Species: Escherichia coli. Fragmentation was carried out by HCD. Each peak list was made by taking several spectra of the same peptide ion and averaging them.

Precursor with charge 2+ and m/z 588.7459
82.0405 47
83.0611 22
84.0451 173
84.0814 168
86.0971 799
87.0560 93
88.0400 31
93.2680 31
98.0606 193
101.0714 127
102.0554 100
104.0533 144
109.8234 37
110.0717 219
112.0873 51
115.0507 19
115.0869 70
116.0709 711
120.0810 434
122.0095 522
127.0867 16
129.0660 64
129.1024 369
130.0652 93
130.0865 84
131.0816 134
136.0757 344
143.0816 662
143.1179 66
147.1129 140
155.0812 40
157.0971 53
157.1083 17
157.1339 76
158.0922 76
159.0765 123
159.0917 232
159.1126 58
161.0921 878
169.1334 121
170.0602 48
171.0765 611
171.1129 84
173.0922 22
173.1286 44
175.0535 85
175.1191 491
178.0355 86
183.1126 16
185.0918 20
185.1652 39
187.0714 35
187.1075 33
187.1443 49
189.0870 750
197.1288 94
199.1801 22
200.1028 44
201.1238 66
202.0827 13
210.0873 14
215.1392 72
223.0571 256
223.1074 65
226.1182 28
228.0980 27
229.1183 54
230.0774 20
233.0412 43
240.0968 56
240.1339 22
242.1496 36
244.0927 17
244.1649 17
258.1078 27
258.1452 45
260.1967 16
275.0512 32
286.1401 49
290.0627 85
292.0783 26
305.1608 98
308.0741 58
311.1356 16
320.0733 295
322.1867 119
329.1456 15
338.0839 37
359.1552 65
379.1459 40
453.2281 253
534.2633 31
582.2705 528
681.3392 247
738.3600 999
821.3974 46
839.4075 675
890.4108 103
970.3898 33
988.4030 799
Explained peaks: 175.12 is y1 +R, 322.19 is y2 +F, 453.23 is y3 +M, 582.27 is y4 +E, 681.34 is y5 +V, 738.36 is y6 +G, 839.41 is y7 +T, 988.40 is y8 +C(+45.99), 189.09 is b2 +ST, 338.08 is b3 +C(+45.99), 157.11 is y1-H2O, 158.09 is y1-NH3, 305.16 is y2-NH3, 821.40 is y7-H2O, 970.39 is y8-H2O, 171.08 is b2-H2O, 320.07 is b3-H2O, 161.09 is a2, 129.10 is int. GV-CO, 131.08 is int. TG-CO, 157.10 is int. GV, 159.08 is int. TG, 201.12 is int. VE-CO, 229.12 is int. VE, 240.13 is int. TGV-H2O, 258.15 is int. TGV, 286.14 is int. GVE, 290.06 is int. C(+45.99)TG-H2O, 308.07 is int. C(+45.99)TG, 84.05 is Imm-E-H2O, 102.06 is Imm-E, 104.05 is Imm-M, 112.09 is Imm-R-NH3, 120.08 is Imm-F
Interpretation: STC(+45.99)TGVEMFR
Confidence: confident
Modified residues: methylthio (MMTS) blocking on C3
Elemental formula: C47H77N13O16S3
Monoisotopic mass: 1175.4773 Da
Explained intensity: 57%
Order not shown by the fragments: S1-T2